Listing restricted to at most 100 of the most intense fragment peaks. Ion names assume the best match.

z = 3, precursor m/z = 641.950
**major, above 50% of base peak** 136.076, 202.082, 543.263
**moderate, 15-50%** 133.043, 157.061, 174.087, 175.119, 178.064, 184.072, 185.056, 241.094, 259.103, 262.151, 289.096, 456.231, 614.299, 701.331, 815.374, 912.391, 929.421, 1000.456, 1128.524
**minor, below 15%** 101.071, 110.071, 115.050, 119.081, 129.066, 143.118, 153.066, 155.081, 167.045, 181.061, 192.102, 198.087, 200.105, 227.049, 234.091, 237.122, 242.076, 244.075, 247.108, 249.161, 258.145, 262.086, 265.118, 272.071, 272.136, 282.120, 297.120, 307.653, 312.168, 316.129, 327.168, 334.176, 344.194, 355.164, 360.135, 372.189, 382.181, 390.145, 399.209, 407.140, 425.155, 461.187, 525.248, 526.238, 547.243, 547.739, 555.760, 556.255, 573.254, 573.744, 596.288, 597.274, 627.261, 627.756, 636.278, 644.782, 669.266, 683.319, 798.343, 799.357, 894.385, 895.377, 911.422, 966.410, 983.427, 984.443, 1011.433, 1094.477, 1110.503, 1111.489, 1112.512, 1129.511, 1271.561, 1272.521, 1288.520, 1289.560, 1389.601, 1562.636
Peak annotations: b2 at 202.08; Y immonium at 136.08; y5 at 543.26; y10 at 1000.46; b3 at 259.10; y9 at 929.42; y6 at 614.30; y7 at 701.33; y8 at 815.37; a2 at 174.09; y4 at 456.23; internal-C[Carbamidomethyl]Q at 289.10; y2 at 262.15; C(cam) immonium at 133.04; b2-H2O at 184.07; y11 at 1128.52; b2-NH3 at 185.06; y9-NH3 at 912.39; b3-H2O at 241.09; y1 at 175.12; y10-NH3 at 983.43; y11-NH3 at 1111.49; internal-TC[Carbamidomethyl] at 262.09; b3-NH3 at 242.08; y3 at 399.21; internal-YT-CO at 237.12; internal-YT at 265.12; y8-NH3 at 798.34; b4 at 372.19; internal-TC[Carbamidomethyl]Q at 390.15; internal-C[Carbamidomethyl]QA at 360.14; precursor-NH3^3 at 636.28; H immonium at 110.07; a4 at 344.19; y5-NH3 at 526.24; Q immonium at 101.07; internal-SGL at 258.15; internal-TC[Carbamidomethyl]-CO at 234.09; y7-H2O at 683.32; y11-H2O^2 at 555.76; y13 at 1389.60; y3-NH3 at 382.18; internal-YT-H2O at 247.11; y11-H2O at 1110.50; internal-SGH at 282.12; internal-TC[Carbamidomethyl]-H2O at 244.08; internal-GLY at 334.18; y5^2 at 272.14; y6-NH3 at 597.27; y12^2 at 644.78; y6^2 at 307.65; y6-H2O at 596.29; b4-NH3 at 355.16; y5-H2O at 525.25
Call: NSGLYTC[Carbamidomethyl]QANNSASGHSR [0.99]
Elemental formula: C75H118N28O30S
Neutral mass: 1922.828 Da
Order not fixed by the main ion series: N1-S2

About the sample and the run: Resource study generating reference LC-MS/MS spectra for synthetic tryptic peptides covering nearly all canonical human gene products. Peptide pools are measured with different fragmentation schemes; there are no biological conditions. Sample conditions: run type: standard. Fragmented using HCD. The peptides are synthetic standards.